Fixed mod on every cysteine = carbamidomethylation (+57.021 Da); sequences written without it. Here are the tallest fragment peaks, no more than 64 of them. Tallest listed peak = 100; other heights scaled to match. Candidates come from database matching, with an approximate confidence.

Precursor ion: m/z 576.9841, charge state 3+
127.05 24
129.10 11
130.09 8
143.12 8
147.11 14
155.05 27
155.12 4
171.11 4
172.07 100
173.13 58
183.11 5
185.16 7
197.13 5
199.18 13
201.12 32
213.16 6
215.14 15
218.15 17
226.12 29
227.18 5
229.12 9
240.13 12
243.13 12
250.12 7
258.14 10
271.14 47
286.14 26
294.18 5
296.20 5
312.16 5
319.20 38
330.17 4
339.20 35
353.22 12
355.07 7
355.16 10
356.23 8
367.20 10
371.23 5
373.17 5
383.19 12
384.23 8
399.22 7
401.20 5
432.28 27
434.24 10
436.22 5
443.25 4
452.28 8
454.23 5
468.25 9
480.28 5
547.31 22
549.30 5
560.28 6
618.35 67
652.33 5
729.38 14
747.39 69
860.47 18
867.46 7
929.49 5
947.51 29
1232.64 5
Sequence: GNVLLN(deam)GLSLEADITAK (firm)
PTMs: deamidation on N6 | Formula: C75H129N19O27 | Backbone bonds with an ion: 13 of 16 | Protein match: Protein-lysine N-methyltransferase EEF2KMT (EEF2KMT, Q96G04) | Taxon: Homo sapiens | Measured neutral mass: 1727.930 Da | Residues the ladder does not order: G1-N2, N6-L8
Fragment annotation:
mz,ion
147.11,y1
218.15,y2
319.20,y3
432.28,y4
547.31,y5
618.35,y6
747.39,y7
860.47,y8
947.51,y9
1232.64,y12
172.07,b2
271.14,b3
384.23,b4
129.10,y1-H2O
130.09,y1-NH3
201.12,y2-NH3
729.38,y7-H2O
929.49,y9-H2O
155.05,b2-NH3
367.20,b4-NH3
480.28,b5-NH3
652.33,b7-NH3
356.23,a4
143.12,internal GL-CO
171.11,internal GL
185.16,internal VL-CO
197.13,internal IT-H2O
199.18,internal LL-CO
213.16,internal VL
215.14,internal IT
227.18,internal LL
229.12,internal LN(deam)
240.13,internal GLS-H2O
243.13,internal LE
258.14,internal GLS
286.14,internal LN(deam)G
312.16,internal SLE-H2O
330.17,internal SLE
371.23,internal GLSL
373.17,internal N(deam)GLS
399.22,internal LLN(deam)G
401.20,internal SLEA
443.25,internal LSLE

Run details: Organism: Homo sapiens. Digest: trypsin. Fragmentation used: HCD.